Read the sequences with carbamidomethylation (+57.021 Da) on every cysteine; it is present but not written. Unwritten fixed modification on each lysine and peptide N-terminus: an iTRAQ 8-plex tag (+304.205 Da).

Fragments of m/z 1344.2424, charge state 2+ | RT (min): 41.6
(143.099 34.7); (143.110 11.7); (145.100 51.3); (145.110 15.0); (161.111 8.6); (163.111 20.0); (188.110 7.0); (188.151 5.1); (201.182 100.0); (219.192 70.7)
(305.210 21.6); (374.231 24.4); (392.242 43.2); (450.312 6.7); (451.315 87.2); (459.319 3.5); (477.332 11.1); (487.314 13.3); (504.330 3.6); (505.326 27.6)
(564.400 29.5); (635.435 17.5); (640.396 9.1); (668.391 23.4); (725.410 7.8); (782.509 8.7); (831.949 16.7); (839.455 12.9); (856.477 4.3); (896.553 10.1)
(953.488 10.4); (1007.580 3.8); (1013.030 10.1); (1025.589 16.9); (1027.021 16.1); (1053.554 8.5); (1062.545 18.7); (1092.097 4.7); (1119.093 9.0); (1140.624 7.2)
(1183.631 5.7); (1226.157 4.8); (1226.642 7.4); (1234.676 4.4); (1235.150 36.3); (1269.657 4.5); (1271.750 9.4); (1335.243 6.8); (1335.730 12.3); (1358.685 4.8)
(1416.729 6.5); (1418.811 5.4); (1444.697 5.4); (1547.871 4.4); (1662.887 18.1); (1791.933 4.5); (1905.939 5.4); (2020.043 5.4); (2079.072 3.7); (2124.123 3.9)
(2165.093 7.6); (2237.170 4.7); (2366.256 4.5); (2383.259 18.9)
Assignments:
451.315,y1 +K
564.400,y2 +L
635.435,y3 +A
782.509,y4 +F
896.553,y5 +N
1025.589,y6 +E
1140.624,y7 +D
1269.657,y8 +E
1416.729,y9 +F
1092.097,y13^2
392.242,b1 +S
505.326,b2 +I
668.391,b3 +Y
725.410,b4 +G
839.455,b5 +N
1271.750,b6 +K
1418.811,b7 +F
1547.871,b8 +E
1662.887,b9 +D
831.949,b9^2
1791.933,b10 +E
953.488,b11^2 +N
1027.021,b12^2 +F
2124.123,b13 +A
1062.545,b13^2
2237.170,b14 +L
1119.093,b14^2
1007.580,y6-H2O
487.314,b2-H2O
1053.554,b13-H2O^2
477.332,a2
640.396,a3
1335.243,parent-H2O^2
1335.730,parent-NH3^2
305.210,intact tag
ID: SIYGNKFEDENFALK
Posterior probability: 0.99
Other candidates: nothing close
Modified residues: only the fixed ones
Molecular formula: C102[13C]21H191N28[15N]3O35
Calculated mass: 2686.4734 Da
Matched intensity: 51%
Backbone bonds with an ion: 14 of 14
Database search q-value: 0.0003
Taxon: Penaeus vannamei

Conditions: Sample: Penaeus vannamei. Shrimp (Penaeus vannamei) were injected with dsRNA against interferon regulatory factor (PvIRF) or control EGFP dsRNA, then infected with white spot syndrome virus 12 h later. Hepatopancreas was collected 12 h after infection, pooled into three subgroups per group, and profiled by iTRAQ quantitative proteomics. Recorded for this sample: material: hepatopancreas; treatment: white spot syndrome virus infection; time: 12 h post infection. The protease used was trypsin. The instrument used was Q Exactive HF.